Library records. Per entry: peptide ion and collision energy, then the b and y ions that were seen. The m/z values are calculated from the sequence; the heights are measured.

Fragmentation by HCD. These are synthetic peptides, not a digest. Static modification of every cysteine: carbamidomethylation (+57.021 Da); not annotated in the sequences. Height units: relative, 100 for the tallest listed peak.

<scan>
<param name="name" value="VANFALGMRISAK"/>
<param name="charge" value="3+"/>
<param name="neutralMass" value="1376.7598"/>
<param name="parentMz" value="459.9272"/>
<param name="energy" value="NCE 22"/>
<mass>147.113 171.113 218.150 285.156 305.182 353.207 381.718 418.266 432.224 438.260 473.779 503.261 547.313 574.367 580.816 604.334 616.334 616.345 639.853 705.408 762.429 875.513 946.550 1093.619</mass>
<h>1 17 1 3 1 1 2 1 1 4 12 1 17 1 1 100 1 1 62 1 2 2 1 1</h>
<annotation>"y1" "b2" "y2" "b3" "y3" "y6++" "y7++" "y4" "b4" "y8++" "y9++" "b5" "y10++" "y5" "b11++" "y11++" "b12++" "b6" "y12++" "y6" "y7" "y8" "y9" "y10"</annotation>
</scan>

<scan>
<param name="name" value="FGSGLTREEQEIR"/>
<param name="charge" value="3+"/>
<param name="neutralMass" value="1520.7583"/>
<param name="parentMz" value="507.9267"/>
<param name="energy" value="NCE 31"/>
<mass>175.119 205.097 288.203 292.129 349.151 360.195 417.246 462.235 480.249 489.238 530.773 545.304 587.315 615.826 659.341 674.347 687.852 803.389</mass>
<h>11 16 15 2 1 1 1 1 2 1 12 3 8 22 63 1 100 1</h>
<annotation>"y1" "b2" "y2" "b3" "b4" "b7++" "y3" "b5" "y7++" "b9++" "y8++" "y4" "y9++" "y10++" "y11++" "y5" "y12++" "y6"</annotation>
</scan>

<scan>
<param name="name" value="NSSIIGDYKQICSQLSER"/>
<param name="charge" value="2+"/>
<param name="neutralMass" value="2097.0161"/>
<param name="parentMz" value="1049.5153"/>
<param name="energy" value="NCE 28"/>
<mass>175.119 202.082 289.114 391.194 402.198 515.282 687.331 706.354 719.368 792.378 848.920 879.399 905.462 948.978 992.483 992.494 1106.548 1120.542 1219.632 1248.636 1411.700 1583.748 1696.832</mass>
<h>20 42 12 37 50 12 34 45 26 66 56 63 11 42 100 100 18 84 31 43 68 54 16</h>
<annotation>"y1" "b2" "b3" "y3" "b4" "b5" "b7" "y11++" "y6" "y13++" "y14++" "y7" "y15++" "y16++" "y8" "y17++" "b10" "y9" "b11" "y10" "y11" "y13" "y14"</annotation>
</scan>

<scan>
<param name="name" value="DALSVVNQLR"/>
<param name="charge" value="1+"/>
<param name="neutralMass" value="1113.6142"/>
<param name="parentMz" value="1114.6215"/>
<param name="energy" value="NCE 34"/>
<mass>175.119 187.071 288.203 300.155 387.187 416.262 486.256 530.305 585.324 629.373 699.367 728.441 815.473 827.426 928.557 940.510 999.595</mass>
<h>51 3 7 11 18 8 12 7 9 4 4 4 4 8 3 3 100</h>
<annotation>"y1" "b2" "y2" "b3" "b4" "y3" "b5" "y4" "b6" "y5" "b7" "y6" "y7" "b8" "y8" "b9" "y9"</annotation>
</scan>

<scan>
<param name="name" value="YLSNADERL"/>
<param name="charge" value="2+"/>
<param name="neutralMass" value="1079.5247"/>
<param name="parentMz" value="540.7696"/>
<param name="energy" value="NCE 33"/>
<mass>132.102 277.155 288.203 302.158 359.180 364.187 402.696 417.246 459.238 475.222 478.230 532.273 549.267 603.310 664.294 717.353 804.385 917.469</mass>
<h>1 15 4 1 1 2 1 30 1 1 1 10 1 10 1 15 100 12</h>
<annotation>"y1" "b2" "y2" "y5++" "y6++" "b3" "y7++" "y3" "y8++" "b8++" "b4" "y4" "b5" "y5" "b6" "y6" "y7" "y8"</annotation>
</scan>

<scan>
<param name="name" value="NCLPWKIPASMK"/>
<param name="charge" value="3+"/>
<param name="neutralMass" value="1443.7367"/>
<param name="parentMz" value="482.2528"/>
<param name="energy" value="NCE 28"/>
<mass>147.113 267.141 275.081 278.153 323.683 365.185 387.731 388.165 400.200 436.222 456.742 480.770 485.218 529.297 533.275 585.839 646.359 665.854 774.454 799.392 912.476 960.534 1057.586</mass>
<h>7 37 21 3 2 7 2 13 3 8 1 8 3 88 100 31 18 19 12 4 4 5 4</h>
<annotation>"y1" "y5++" "b2" "y2" "y6++" "y3" "y7++" "b3" "b6++" "y4" "b7++" "y8++" "b4" "y9++" "y5" "y10++" "y6" "y11++" "y7" "b6" "b7" "y8" "y9"</annotation>
</scan>

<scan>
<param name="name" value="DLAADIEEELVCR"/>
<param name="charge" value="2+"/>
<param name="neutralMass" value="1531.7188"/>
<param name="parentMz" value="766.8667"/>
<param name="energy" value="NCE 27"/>
<mass>175.119 229.118 300.155 335.150 371.193 434.218 467.719 486.219 524.261 547.302 581.774 599.304 617.293 652.811 676.345 709.353 728.346 805.387 857.389 934.430 986.431 1047.514 1099.515 1162.541 1198.584 1233.578 1304.615</mass>
<h>8 74 80 34 28 29 1 39 2 21 2 17 2 6 23 1 6 45 4 100 8 41 5 74 1 54 25</h>
<annotation>"y1" "b2" "b3" "y2" "b4" "y3" "y7++" "b5" "y8++" "y4" "y9++" "b6" "y10++" "y11++" "y5" "y12++" "b7" "y6" "b8" "y7" "b9" "y8" "b10" "y9" "b11" "y10" "y11"</annotation>
</scan>

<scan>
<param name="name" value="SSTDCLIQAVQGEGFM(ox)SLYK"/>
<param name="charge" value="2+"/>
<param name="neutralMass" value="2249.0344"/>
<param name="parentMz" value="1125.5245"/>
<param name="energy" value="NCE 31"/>
<mass>147.113 310.176 391.146 510.292 551.177 657.328 664.261 777.345 804.396 861.417 905.403 976.440 1047.482 1075.509 1175.540 1274.609 1345.646 1473.704</mass>
<h>34 49 16 59 15 32 90 56 12 51 14 46 100 14 67 59 69 60</h>
<annotation>"y1" "y2" "b4" "y4" "b5" "y5" "b6" "b7" "y6" "y7" "b8" "b9" "y9" "b10" "y10" "y11" "y12" "y13"</annotation>
</scan>

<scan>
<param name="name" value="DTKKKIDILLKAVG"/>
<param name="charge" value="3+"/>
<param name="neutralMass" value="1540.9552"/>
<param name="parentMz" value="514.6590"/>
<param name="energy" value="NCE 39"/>
<mass>173.092 175.108 217.082 246.145 300.708 301.187 357.729 374.240 415.243 471.785 473.272 487.324 528.327 584.869 599.400 600.408 601.367 648.916 684.435 713.492 714.451 829.478 942.562 1055.646 1168.730</mass>
<h>22 100 26 14 11 18 83 84 73 65 24 69 95 57 21 43 18 9 27 11 30 26 24 17 22</h>
<annotation>"b3++" "y2" "b2" "y3" "y6++" "b5++" "b6++" "y4" "b7++" "b8++" "b4" "y5" "b9++" "b10++" "y11++" "y6" "b5" "b11++" "b12++" "y7" "b6" "b7" "b8" "b9" "b10"</annotation>
</scan>

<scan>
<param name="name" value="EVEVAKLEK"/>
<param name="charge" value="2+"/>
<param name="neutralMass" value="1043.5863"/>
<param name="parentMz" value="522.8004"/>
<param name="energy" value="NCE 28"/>
<mass>147.113 229.118 276.155 344.224 358.161 389.239 408.745 457.229 458.279 517.334 528.266 588.372 656.361 687.440 769.445 816.483 898.488 915.551</mass>
<h>19 37 9 9 16 15 24 3 19 20 2 68 1 47 2 100 9 3</h>
<annotation>"y1" "b2" "y2" "y6++" "b3" "y3" "y7++" "b4" "y8++" "y4" "b5" "y5" "b6" "y6" "b7" "y7" "b8" "y8"</annotation>
</scan>

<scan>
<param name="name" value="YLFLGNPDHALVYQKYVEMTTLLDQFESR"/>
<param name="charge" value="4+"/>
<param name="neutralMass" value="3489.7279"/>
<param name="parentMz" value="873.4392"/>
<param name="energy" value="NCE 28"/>
<mass>175.119 262.151 277.155 333.664 391.194 424.223 447.719 537.307 538.262 663.331 666.321 670.854 708.372 735.351 752.385 781.348 816.414 866.417 866.442 880.462 894.432 928.462 930.464 961.994 966.476 985.483 994.493 1007.516 1011.528 1057.510 1072.201 1076.049 1108.563 1128.547 1141.569 1192.093 1209.611 1217.620 1241.631 1242.617 1286.149 1299.159 1340.700 1469.694 1477.721 1503.763 1568.762 1631.822</mass>
<h>8 21 63 2 15 24 3 2 25 2 40 3 4 2 3 100 3 2 2 3 77 3 4 4 8 5 4 24 6 5 11 9 21 2 4 4 16 4 6 6 3 3 18 11 2 4 5 4</h>
<annotation>"y1" "y2" "b2" "y5++" "y3" "b3" "y7++" "b4" "y4" "y16+++" "y5" "b12++" "b6" "y12++" "b13++" "y6" "b14++" "y14++" "b22+++" "b15++" "y7" "y23+++" "y15++" "b16++" "y24+++" "y25+++" "y16++" "y8" "b17++" "b9" "y27+++" "b18++" "y9" "b10" "b19++" "b20++" "y10" "y20++" "b11" "b21++" "y21++" "b22++" "b12" "y12" "y25++" "b13" "y13" "b14"</annotation>
</scan>

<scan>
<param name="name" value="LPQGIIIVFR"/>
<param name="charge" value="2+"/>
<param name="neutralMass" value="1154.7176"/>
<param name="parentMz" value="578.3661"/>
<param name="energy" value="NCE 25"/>
<mass>175.119 211.144 322.187 339.203 396.224 421.256 473.298 509.308 521.824 534.340 622.392 647.424 735.476 760.508 817.529 945.588 1042.641</mass>
<h>2 8 3 5 5 4 8 9 100 9 4 17 1 4 21 21 2</h>
<annotation>"y1" "b2" "y2" "b3" "b4" "y3" "y8++" "b5" "y9++" "y4" "b6" "y5" "b7" "y6" "y7" "y8" "y9"</annotation>
</scan>